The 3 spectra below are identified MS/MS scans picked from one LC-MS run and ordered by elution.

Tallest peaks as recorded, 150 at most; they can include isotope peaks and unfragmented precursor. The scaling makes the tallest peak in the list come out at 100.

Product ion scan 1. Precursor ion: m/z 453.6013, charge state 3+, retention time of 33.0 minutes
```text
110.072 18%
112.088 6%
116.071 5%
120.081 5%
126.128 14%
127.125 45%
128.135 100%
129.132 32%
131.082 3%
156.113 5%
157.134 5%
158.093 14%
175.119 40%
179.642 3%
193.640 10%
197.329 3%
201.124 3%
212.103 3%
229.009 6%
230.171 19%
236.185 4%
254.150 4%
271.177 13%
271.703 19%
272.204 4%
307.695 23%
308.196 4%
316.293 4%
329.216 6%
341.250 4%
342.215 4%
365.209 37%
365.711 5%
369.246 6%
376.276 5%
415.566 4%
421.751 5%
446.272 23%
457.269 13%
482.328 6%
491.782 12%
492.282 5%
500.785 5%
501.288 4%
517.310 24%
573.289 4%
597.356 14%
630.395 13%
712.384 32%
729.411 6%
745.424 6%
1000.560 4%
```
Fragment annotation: imm R-NH3 (112.088), reporter (126.128), reporter (127.125), reporter (128.135), reporter (129.132), y1-NH3 (158.093), y1 (175.119), b1++ (193.640), cleaved tag (230.171), y2-NH3 (271.177), b3++ (307.695), b3++ M+1 (308.196), y3-NH3 (342.215), b4++ (365.209), b4++ M+1 (365.711), b5++ (421.751), y4 (446.272), b6++ (457.269), b2-NH3 (482.328), b7-H2O++ (491.782), b7-H2O++ M+1 (492.282), b7++ (500.785), b7++ M+1 (501.288), y5 (517.310), b3-NH3 (597.356), y6 (630.395), b4-NH3 (712.384), b4 (729.411), y7 (745.424), b7 (1000.560)
Rank 1: [+229.1629]-RLDDLASAIR
How sure: 0.99
Precursor neutral mass: 1357.782 Da | Order not fixed by the main ion series: L2-D3, A8-I9

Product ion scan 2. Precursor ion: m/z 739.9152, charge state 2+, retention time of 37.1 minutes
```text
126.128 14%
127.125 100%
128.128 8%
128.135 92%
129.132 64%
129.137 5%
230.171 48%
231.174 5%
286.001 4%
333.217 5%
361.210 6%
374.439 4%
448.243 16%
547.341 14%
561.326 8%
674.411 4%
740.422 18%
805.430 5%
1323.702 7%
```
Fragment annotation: reporter (126.128), reporter (127.125), reporter (128.128), reporter (128.135), reporter (129.132), reporter (129.137), cleaved tag (230.171), cleaved tag M+1 (231.174), a1 (333.217), b1 (361.210), b2 (448.243), y4 (547.341), b3 (561.326), b4 (674.411), y6 (805.430)
Rank 1: [+229.1629]-MSLIEEGGGK[+229.1629]
How sure: 0.99
Precursor neutral mass: 1477.816 Da | Order not fixed by the main ion series: G7-K10

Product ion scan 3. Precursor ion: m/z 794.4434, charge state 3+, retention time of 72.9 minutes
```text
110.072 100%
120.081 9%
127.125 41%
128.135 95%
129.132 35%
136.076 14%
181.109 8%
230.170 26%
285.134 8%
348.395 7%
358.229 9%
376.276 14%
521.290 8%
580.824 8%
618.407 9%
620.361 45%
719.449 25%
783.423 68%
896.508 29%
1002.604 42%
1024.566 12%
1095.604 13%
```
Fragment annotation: imm H (110.072), imm F (120.081), reporter (127.125), reporter (128.135), reporter (129.132), imm Y (136.076), cleaved tag (230.170), internal-HF (285.134), b1 (358.229), y1 (376.276), b2 (521.290), y3 (618.407), b3 (620.361), y4 (719.449), b4 (783.423), b5 (896.508), y7 (1002.604), b6 (1024.566), b7 (1095.604)
Rank 1: [+229.1629]-QYVYLQAHFPSVTLEK[+229.1629]
How sure: 0.99
Precursor neutral mass: 2380.308 Da | Order not fixed by the main ion series: H8-F9, P10-V12, L14-E15

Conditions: The sample was sourced from Danio rerio. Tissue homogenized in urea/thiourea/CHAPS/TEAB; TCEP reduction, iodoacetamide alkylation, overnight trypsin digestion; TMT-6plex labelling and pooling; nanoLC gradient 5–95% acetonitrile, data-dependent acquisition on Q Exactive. Conditions of this sample: material: liver; time: 21 days exposure. Digest: trypsin. The mass spectrometer was Q Exactive.